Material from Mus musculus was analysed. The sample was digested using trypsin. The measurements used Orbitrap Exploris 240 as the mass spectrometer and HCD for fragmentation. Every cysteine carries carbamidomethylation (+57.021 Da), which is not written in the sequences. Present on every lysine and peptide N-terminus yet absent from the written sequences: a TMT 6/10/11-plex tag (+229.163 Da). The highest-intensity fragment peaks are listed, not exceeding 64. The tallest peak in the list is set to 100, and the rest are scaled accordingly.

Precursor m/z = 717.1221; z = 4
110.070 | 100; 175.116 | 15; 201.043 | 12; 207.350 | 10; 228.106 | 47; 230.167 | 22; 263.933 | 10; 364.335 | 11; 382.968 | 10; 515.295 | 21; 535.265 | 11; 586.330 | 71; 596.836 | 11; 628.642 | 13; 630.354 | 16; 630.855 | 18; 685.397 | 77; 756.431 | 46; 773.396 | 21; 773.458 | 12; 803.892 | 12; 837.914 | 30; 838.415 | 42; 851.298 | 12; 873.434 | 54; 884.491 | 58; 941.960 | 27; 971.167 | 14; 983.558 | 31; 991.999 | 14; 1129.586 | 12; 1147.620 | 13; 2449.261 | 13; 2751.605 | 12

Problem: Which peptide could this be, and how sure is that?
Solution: DLGAVAQVHAENGDIVEEEQKR (99%)

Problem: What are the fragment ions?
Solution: 175.116 y1, 630.354 y8 2+, 773.396 y11 2+, 837.914 y12 2+, 873.434 y13 2+, 941.960 y14 2+, 515.295 b3, 586.330 b4, 685.397 b5, 756.431 b6, 884.491 b7, 983.558 b8, 803.892 b14 2+, 1129.586 y7-NH3, 110.070 immonium H, 230.167 intact tag, 630.855 y8 2+ iso1, 838.415 y12 2+ iso1

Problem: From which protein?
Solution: Dihydropyrimidinase-related protein 4 (Dpysl4, O35098), residues 190 to 211.

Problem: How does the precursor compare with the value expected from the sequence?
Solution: The m/z should be 717.1331 in theory, so the error is -15.4 ppm.

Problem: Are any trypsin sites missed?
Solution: missed=1; after K21.

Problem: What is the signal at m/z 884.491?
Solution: The signal at m/z 884.491 is annotated b7: the first 7 residues (DLGAVAQ), charge 1+.